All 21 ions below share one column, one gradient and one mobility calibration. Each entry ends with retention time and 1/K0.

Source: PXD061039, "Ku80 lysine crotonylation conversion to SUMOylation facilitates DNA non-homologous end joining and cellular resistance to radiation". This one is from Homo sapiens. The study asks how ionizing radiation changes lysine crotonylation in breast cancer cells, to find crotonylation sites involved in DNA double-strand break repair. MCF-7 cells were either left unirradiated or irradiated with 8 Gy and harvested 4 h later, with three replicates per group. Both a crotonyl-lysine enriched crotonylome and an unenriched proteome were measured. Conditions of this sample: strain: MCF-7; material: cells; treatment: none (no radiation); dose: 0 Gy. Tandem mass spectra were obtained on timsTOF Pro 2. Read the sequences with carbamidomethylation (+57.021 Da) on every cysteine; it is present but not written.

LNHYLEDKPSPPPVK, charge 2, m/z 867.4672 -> 1/K0 1.132, RT 14.7 min
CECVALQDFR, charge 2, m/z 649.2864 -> 1/K0 0.958, RT 29.9 min
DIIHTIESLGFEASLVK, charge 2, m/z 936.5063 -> 1/K0 1.160, RT 84.7 min
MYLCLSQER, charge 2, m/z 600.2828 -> 1/K0 0.923, RT 28.0 min
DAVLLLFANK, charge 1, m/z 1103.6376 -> 1/K0 0.857, RT 64.5 min
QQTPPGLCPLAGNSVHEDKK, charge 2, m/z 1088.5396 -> 1/K0 1.200, RT 16.3 min
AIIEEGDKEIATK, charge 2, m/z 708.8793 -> 1/K0 1.033, RT 13.7 min
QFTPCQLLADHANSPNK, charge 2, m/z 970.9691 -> 1/K0 1.168, RT 33.7 min
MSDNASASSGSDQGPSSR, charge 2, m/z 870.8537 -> 1/K0 1.048, RT 5.3 min
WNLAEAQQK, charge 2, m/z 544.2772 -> 1/K0 0.874, RT 16.7 min
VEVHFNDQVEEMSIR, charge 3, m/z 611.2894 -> 1/K0 0.842, RT 39.8 min
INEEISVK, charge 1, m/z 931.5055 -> 1/K0 1.171, RT 12.1 min
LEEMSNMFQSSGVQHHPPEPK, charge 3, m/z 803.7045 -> 1/K0 0.952, RT 26.7 min
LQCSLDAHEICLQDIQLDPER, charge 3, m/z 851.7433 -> 1/K0 0.968, RT 57.2 min
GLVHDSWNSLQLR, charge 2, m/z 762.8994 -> 1/K0 1.063, RT 37.6 min
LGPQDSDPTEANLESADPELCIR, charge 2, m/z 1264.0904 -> 1/K0 1.302, RT 53.5 min
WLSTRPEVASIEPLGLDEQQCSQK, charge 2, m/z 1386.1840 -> 1/K0 1.356, RT 53.4 min
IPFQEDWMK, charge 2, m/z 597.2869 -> 1/K0 0.923, RT 47.0 min
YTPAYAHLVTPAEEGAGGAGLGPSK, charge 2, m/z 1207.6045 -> 1/K0 1.322, RT 39.0 min
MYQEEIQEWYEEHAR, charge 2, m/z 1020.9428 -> 1/K0 1.200, RT 45.4 min
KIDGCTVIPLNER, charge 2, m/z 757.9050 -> 1/K0 1.040, RT 25.2 min